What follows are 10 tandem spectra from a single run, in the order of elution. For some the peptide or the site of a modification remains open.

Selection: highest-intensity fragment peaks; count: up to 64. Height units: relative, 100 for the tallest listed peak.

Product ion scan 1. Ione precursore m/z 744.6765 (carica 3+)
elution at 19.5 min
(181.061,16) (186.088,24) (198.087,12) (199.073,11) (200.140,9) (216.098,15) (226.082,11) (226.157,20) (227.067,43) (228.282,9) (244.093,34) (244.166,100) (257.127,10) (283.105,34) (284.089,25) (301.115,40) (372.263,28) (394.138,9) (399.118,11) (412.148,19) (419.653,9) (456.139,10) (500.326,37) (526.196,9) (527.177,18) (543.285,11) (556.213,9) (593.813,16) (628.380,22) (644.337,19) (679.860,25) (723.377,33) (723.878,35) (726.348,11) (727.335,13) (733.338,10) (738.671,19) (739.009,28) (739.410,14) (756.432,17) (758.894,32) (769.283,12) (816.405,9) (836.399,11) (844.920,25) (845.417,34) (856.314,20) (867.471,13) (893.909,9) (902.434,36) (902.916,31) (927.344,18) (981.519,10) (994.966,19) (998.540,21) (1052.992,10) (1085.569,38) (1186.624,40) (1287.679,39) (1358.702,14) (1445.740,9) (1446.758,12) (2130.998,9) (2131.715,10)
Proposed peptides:
1. QN(+0.98)GQDGDASATTSNQQQGAKPK (prob. 0.98)
Interpreted peaks: 244.166: y2 | 227.067: b2-NH3 | 1186.624: y11 | 301.115: b3 | 1287.679: y12 | 1085.569: y10 | 500.326: y5 | 902.434: y18++ | 723.878: y14++ isotope | 244.093: b2 | 283.105: b3-H2O | 845.417: y17++ isotope | 723.377: y14++ | 758.894: y15++ | 739.009: prec-NH3+++ | 372.263: y3 | 284.089: b3-NH3 | 679.860: y13++ | 844.920: y17++ | 186.088: internal GQ | 628.380: y6 | 998.540: y9 | 856.314: b9-H2O | 226.157: y2-H2O | 994.966: y20++ | 412.148: b4-NH3 | 738.671: prec-H2O+++ | 644.337: y12++ | 527.177: b5-NH3 | 927.344: b10-H2O | 756.432: y7 | 593.813: y11++ | 216.098: a2 | 739.410: y7-NH3 | 1358.702: y13 | 867.471: y8-NH3 | 769.283: b8-H2O | 836.399: y17-NH3++ | 226.082: b2-H2O | 543.285: y10++ | 257.127: internal QQ | 981.519: y9-NH3 | 1445.740: y14 | 526.196: b5-H2O | 200.140: internal AK | 816.405: y16++ | 893.909: y18-NH3++

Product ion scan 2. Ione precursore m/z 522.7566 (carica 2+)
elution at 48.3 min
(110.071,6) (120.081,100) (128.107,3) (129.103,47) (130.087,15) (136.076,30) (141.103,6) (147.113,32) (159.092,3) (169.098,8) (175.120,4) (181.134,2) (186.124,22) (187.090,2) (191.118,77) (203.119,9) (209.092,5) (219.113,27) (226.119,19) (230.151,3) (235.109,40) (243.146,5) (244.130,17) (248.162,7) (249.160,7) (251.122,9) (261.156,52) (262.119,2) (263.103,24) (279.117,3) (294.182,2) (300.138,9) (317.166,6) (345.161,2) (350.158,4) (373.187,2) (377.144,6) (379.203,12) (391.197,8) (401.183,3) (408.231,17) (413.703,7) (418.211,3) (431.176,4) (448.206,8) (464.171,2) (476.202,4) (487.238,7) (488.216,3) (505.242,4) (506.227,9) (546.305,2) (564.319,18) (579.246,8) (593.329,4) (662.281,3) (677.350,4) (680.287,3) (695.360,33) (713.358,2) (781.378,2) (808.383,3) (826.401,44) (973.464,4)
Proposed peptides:
1. AFMMK(+57.02)MTK (prob. 0.75)
Interpreted peaks: 120.081: imm. F | 191.118: a2 | 129.103: y1-H2O | 826.401: y6 | 695.360: y5 | 147.113: y1 | 219.113: b2 | 564.319: y4 | 130.087: y1-NH3 | 379.203: y3 | 251.122: internal FM-CO | 448.206: internal MMK(+57.02) | 579.246: internal MMK(+57.02)M | 487.238: y7++ | 413.703: y6++ | 248.162: y2 | 317.166: internal MK(+57.02) | 973.464: y7 | 677.350: y5-H2O | 350.158: b3 | 808.383: y6-H2O | 279.117: internal FM | 418.211: internal K(+57.02)MT | 230.151: y2-H2O | 546.305: y4-H2O

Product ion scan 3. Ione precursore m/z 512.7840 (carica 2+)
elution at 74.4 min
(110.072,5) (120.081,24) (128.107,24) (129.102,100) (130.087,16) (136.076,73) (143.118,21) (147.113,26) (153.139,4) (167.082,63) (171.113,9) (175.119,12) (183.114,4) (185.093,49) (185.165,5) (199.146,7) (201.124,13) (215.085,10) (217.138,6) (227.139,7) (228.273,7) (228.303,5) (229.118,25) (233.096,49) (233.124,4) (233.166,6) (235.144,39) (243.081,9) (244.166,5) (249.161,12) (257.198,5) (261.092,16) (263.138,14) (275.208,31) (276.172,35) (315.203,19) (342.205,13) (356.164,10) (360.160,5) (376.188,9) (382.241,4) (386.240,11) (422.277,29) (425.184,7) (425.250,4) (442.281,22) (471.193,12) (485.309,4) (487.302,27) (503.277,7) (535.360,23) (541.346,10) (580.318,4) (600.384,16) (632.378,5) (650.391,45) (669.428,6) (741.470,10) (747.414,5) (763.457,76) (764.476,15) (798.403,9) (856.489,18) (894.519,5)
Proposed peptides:
1. EMLDIFKK picked at isotope +1 (prob. 0.99)
Interpreted peaks: 129.102: y1-H2O | 233.096: a2 | 650.391: y5 | 275.208: y2 | 422.277: y3 | 147.113: y1 | 120.081: imm. F | 535.360: y4 | 130.087: y1-NH3 | 261.092: b2 | 342.205: internal LDI | 471.193: b4-H2O | 356.164: b3-H2O | 243.081: b2-H2O | 376.188: internal DIF | 503.277: prec-H2O++ | 894.519: y7 | 632.378: y5-H2O | 257.198: y2-H2O | 360.160: internal MLD | 382.241: y6++

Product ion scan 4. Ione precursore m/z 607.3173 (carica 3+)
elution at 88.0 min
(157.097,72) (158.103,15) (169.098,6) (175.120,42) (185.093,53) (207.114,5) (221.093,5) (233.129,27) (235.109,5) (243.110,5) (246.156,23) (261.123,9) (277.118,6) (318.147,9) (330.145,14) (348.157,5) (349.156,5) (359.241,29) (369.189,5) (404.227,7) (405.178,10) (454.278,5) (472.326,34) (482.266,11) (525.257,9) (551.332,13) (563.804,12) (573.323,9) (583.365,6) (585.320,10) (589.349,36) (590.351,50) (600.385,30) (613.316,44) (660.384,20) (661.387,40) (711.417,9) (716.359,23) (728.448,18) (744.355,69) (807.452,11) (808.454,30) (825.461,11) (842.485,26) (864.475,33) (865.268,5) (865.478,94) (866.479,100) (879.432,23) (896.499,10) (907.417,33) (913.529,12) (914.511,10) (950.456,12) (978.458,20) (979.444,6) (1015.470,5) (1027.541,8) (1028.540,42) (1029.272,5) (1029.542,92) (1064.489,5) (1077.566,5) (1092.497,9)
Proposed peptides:
1. (+26.02)-RGEIMMYANQQLLAR (prob. 0.65)
Interpreted peaks: 744.355: b6 | 613.316: b5 | 175.120: y1 | 472.326: y4 | 907.417: b7 | 600.385: y5 | 359.241: y3 | 233.129: b4-NH3++ | 842.485: y7 | 246.156: y2 | 716.359: a6 | 978.458: b8 | 728.448: y6 | 913.529: y8 | 950.456: a8 | 825.461: y7-NH3 | 896.499: y8-NH3 | 585.320: a5 | 711.417: y6-NH3 | 1092.497: b9 | 583.365: y5-NH3 | 369.189: b3

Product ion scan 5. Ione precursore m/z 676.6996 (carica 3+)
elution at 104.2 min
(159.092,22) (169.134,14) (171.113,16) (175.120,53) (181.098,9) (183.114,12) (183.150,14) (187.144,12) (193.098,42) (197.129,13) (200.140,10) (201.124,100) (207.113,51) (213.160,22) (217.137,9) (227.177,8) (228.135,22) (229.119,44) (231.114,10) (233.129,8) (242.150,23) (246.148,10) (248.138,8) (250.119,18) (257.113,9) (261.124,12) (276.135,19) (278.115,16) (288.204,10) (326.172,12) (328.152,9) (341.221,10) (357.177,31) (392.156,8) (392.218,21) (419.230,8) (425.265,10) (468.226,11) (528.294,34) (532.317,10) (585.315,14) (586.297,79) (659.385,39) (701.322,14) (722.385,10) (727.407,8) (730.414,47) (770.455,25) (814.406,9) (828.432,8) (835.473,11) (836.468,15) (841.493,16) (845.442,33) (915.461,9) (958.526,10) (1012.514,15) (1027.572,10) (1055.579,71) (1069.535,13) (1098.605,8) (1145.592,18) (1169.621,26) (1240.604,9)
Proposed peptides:
1. DLQFAGLLNPLDAPHHLR picked at isotope +1 (prob. 0.99)
Interpreted peaks: 201.124: a2 | 1055.579: y9 | 175.120: y1 | 730.414: y6 | 229.119: b2 | 528.294: y9++ | 845.442: y7 | 357.177: b3 | 1169.621: y10 | 242.150: internal LQ | 228.135: internal LN | 276.135: internal QF | 171.113: internal GL | 585.315: y10++ | 326.172: internal PLD | 200.140: internal LN-CO | 288.204: y2 | 425.265: y3 | 341.221: internal LLN | 958.526: y8 | 227.177: internal LL

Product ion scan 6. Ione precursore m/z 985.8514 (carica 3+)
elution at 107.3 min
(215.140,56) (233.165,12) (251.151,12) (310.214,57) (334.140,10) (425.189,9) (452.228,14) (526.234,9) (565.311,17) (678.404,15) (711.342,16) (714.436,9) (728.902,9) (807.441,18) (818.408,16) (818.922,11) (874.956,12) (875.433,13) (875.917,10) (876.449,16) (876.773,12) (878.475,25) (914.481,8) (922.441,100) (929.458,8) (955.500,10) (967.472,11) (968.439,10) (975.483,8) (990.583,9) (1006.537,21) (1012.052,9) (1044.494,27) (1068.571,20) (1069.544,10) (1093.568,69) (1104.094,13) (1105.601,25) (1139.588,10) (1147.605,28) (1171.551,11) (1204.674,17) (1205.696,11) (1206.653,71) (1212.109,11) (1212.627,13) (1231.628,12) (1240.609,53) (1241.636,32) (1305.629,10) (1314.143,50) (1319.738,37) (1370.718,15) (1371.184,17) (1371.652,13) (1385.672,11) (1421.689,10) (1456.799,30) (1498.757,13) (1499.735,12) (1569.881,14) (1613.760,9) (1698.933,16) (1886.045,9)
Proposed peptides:
1. ITIFGESAGGHSVELHLLSQAEILYNR picked at isotope +1 (prob. 0.99)
Interpreted peaks: 1206.653: y10 | 1093.568: y9 | 310.214: b3-H2O | 215.140: b2 | 1319.738: y11 | 1456.799: y12 | 1147.605: y21++ | 878.475: y7 | 1006.537: y8 | 1068.571: y19++ | 807.441: y6 | 565.311: y4 | 876.449: b9 | 1698.933: y14 | 818.408: b16++ | 678.404: y5 | 1370.718: y25++ | 1569.881: y13 | 452.228: y3 | 1104.094: y20++ | 1498.757: b15 | 251.151: internal LH | 874.956: b17++ | 1231.628: y23-H2O++ | 1385.672: b14 | 334.140: internal FGE | 728.902: y12++

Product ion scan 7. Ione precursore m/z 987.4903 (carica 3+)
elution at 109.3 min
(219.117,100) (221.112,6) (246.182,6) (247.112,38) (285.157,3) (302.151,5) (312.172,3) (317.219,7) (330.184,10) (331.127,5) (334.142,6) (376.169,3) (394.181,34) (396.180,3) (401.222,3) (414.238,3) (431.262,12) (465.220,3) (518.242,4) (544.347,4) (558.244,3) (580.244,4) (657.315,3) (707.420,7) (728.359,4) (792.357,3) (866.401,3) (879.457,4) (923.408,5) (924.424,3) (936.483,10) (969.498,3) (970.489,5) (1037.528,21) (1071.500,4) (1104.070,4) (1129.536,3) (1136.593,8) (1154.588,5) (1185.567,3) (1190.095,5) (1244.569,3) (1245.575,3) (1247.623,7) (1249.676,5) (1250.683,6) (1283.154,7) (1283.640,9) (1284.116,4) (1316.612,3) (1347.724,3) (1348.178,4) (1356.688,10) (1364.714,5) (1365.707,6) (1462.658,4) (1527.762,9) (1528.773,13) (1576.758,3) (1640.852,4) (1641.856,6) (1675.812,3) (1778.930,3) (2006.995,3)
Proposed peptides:
1. M(+15.99)VFADATSIN(+0.98)NHLYDLVTGGDYINAVK picked at isotope +2 (prob. 0.45)
2. M(+15.99)VFADATSINN(+0.98)HLYDLVTGGDYINAVK picked at isotope +2 (prob. 0.40)
Interpreted peaks under the best match: 219.117: a2 | 247.112: b2 | 394.181: b3 | 1037.528: y10 | 1528.773: y14 isotope | 431.262: y4 | 330.184: b3-CH4SO | 936.483: y9 | 1527.762: y14 | 1136.593: y11 | 317.219: y3 | 1247.623: y23++ | 707.420: y6 | 1365.707: y13 isotope | 1641.856: y15 isotope | 246.182: y2 | 1250.683: y12 isotope | 334.142: internal FAD | 1249.676: y12 | 1154.588: y21++ | 1364.714: y13 | 331.127: internal TGGD | 1190.095: y22++ | 879.457: y8 | 544.347: y5 | 1640.852: y15 | 580.244: b5 | 1104.070: y20++ | 2006.995: y18 | 465.220: b4 | 401.222: b4-CH4SO | 376.169: b3-H2O | 414.238: y4-NH3 | 285.157: internal NAV

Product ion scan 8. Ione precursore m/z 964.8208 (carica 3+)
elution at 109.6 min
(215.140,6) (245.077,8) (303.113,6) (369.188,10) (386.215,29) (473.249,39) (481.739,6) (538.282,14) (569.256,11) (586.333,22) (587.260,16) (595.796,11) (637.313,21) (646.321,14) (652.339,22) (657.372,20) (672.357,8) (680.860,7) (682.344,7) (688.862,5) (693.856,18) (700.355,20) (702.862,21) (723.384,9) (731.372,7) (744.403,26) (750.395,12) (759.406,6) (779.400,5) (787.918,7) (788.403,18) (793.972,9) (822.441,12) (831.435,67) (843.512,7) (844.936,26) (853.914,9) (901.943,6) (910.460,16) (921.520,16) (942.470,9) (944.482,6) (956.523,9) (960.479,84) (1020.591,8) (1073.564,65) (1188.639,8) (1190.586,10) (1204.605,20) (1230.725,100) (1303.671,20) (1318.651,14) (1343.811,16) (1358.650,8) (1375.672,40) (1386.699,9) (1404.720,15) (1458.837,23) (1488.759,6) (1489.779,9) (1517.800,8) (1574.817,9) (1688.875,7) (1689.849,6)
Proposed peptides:
1. LPN(-17.03)GQTRPLDIDTLGNMLESSALSPNR (prob. 0.50)
2. LPNGQ(-17.03)TRPLDIDTLGNMLESSALSPNR (prob. 0.20)
These differ only in where the modification sits.
Interpreted peaks under the best match: 960.479: y9 | 831.435: y8 | 1073.564: y10 | 1375.672: y13 | 473.249: y4 | 386.215: y3 | 744.403: y7 | 844.936: b16++ | 586.333: y5 | 652.339: b12++ | 702.862: b13++ | 637.313: internal PN(-17.03)GQTR | 657.372: y6 | 1303.671: b12 | 1204.605: y11 | 693.856: b13-H2O++ | 910.460: b17++ | 1404.720: b13 | 538.282: b10++ | 1318.651: y12 | 750.395: b7 | 369.188: y3-NH3 | 942.470: y9-H2O | 1574.817: b15 | 1386.699: b13-H2O | 1517.800: b14 | 1188.639: b11 | 1358.650: y13-NH3 | 787.918: b15++ | 1688.875: b16 | 901.943: b17-NH3++ | 1488.759: y14 | 215.140: internal TL | 303.113: internal GNM | 759.406: b14++ | 779.400: b15-NH3++

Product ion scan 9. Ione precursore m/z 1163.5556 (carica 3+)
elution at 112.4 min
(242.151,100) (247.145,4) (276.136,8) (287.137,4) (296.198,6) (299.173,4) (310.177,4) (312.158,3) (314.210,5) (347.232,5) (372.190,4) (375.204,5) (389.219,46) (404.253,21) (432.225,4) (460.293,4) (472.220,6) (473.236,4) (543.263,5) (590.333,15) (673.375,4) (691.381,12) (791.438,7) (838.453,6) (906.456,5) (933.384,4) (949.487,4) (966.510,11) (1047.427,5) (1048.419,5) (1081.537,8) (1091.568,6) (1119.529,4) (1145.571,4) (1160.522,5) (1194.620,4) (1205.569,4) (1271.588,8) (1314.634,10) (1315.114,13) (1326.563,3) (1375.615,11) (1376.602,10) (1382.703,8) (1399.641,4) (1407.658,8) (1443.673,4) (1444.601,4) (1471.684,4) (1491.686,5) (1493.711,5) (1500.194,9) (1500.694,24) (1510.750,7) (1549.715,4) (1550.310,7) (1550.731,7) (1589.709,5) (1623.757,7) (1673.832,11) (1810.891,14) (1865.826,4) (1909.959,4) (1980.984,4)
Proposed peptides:
1. LQFVGGAWSMNDEAAVHYQSTIDQFTWGLSK picked at isotope +2 (prob. 0.95)
Interpreted peaks: 242.151: b2 | 389.219: b3 | 1500.694: y27++ isotope | 404.253: y4 | 590.333: y5 | 1810.891: y15 | 691.381: y6 | 966.510: y8 | 1673.832: y14 | 1500.194: y27++ | 276.136: internal QF | 1407.658: y24++ | 1382.703: y12 | 1081.537: y9 | 1510.750: y13 | 838.453: y7 | 375.204: internal QFV | 1491.686: y27-NH3++ | 347.232: y3 | 247.145: internal FV | 673.375: b7 | 1205.569: y21++ | 432.225: internal QFVG | 1549.715: y28++ | 1909.959: y16 | 1194.620: y10 | 949.487: y8-NH3 | 1471.684: y26++ | 1980.984: y17 | 372.190: b3-NH3

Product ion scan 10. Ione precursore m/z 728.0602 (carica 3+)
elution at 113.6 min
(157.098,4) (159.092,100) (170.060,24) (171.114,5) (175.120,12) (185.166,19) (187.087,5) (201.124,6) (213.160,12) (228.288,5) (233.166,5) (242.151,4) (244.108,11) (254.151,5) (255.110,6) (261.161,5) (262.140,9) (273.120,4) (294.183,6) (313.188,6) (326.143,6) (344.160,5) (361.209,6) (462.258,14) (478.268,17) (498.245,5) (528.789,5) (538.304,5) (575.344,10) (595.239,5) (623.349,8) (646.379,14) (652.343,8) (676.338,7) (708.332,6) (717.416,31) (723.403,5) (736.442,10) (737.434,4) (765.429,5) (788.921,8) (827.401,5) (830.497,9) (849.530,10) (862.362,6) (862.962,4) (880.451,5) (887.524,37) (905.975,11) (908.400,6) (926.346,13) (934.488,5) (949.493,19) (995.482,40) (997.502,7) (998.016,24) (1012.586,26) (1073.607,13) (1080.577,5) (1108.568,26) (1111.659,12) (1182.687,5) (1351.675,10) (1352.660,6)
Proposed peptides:
1. TSVLHNIDDIWGIAALTVDK picked at isotope +1 (prob. 0.99)
Interpreted peaks: 159.092: imm. W | 995.482: b9 | 887.524: y9 | 717.416: y7 | 1108.568: b10 | 185.166: internal VL-CO | 646.379: y6 | 462.258: y4 | 1073.607: y10 | 213.160: internal VL | 244.108: internal WG | 575.344: y5 | 1351.675: b12 | 262.140: y2 | 830.497: y8 | 652.343: b6 | 676.338: b12++ | 361.209: y3 | 201.124: internal TV | 313.188: internal GIAA | 1080.577: a10 | 880.451: b8 | 765.429: b7 | 171.114: internal GI | 528.789: y10-NH3++ | 498.245: b9++ | 538.304: b5 | 242.151: internal GIA | 737.434: a7

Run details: The sample under study is from Bombyx mori. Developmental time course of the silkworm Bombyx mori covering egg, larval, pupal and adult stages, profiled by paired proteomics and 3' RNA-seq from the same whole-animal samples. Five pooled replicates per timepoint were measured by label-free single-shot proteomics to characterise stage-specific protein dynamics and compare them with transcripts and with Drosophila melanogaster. Conditions of this sample: material: whole animal; time: pupa, day 3 post-pupation; stage: pupa. The proteins were cleaved with trypsin. Precursors were fragmented using HCD; instrument: Orbitrap Exploris 480.